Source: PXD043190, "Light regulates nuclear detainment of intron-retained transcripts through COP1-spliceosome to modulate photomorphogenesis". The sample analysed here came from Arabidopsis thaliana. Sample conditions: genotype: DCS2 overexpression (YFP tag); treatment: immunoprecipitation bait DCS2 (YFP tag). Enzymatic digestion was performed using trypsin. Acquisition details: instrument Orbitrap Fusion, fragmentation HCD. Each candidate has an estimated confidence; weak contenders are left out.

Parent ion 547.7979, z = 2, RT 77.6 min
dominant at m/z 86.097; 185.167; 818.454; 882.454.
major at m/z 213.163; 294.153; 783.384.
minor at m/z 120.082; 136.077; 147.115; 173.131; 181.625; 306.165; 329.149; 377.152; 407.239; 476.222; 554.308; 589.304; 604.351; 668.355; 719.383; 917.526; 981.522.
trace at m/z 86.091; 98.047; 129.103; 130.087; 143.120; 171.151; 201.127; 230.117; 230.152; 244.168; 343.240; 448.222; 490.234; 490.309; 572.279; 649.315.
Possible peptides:
* LVVDNFLM[Oxidation]K - 99%
Modified residues: oxidation on M8; Theoretical neutral mass: 1093.5842 Da; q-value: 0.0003; Measured neutral mass: 1093.581 Da; Order not fixed by the main ion series: none
Annotation:
immonium L/I: 86.097
immonium F: 120.082
y1-H2O: 129.103
y1-NH3: 130.087
y1: 147.115
a2: 185.167
b2: 213.163
y2-CH4SO: 230.152
y2: 294.153
int. VDN: 329.149
y3-CH4SO: 343.240
int. DNF: 377.152
y3: 407.239
int. VDNF: 476.222
int. DNFL: 490.234
y4-CH4SO: 490.309
y4: 554.308
y5-CH4SO: 604.351
y5: 668.355
y6-CH4SO: 719.383
y6: 783.384
y7-CH4SO: 818.454
y7: 882.454
y8-CH4SO: 917.526
y8: 981.522